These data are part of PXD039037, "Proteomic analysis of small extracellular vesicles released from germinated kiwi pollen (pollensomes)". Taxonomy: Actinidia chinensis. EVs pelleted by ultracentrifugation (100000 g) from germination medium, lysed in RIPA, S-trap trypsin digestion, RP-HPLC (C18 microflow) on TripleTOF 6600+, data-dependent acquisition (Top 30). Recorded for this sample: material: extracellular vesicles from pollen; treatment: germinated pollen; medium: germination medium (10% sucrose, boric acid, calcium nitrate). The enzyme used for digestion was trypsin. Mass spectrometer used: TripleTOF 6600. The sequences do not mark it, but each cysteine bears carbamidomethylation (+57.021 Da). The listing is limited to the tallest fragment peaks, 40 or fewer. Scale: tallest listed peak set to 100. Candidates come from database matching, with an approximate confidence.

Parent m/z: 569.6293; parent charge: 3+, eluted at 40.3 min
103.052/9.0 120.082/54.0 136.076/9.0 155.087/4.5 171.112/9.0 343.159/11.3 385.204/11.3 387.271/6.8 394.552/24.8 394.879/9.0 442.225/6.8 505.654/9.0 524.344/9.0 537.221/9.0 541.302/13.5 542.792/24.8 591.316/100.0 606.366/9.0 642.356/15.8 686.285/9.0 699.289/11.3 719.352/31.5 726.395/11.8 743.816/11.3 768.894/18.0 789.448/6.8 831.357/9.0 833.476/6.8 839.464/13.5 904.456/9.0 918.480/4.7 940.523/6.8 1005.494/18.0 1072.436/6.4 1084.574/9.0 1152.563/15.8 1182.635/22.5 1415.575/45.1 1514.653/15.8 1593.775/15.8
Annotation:
541.302	y5
642.356	y6 +T
904.456	y8 +DF
1005.494	y9 +T
1152.563	y10 +F
719.352	y13++ +DGL
768.894	y14++ +V
1593.775	y15 +G
171.112	b2 +IG
385.204	b4 +VD
442.225	b5 +G
120.082	immonium F
Proposed sequence: IGVDGLFTDFTGSLHK
Match probability: 99%
PTMs: none; Monoisotopic mass: 1705.8675 Da; Error: -0.9 ppm; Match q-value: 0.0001; Observed mass: 1705.866 Da; Order not shown by the fragments: D9-F10, G12-K16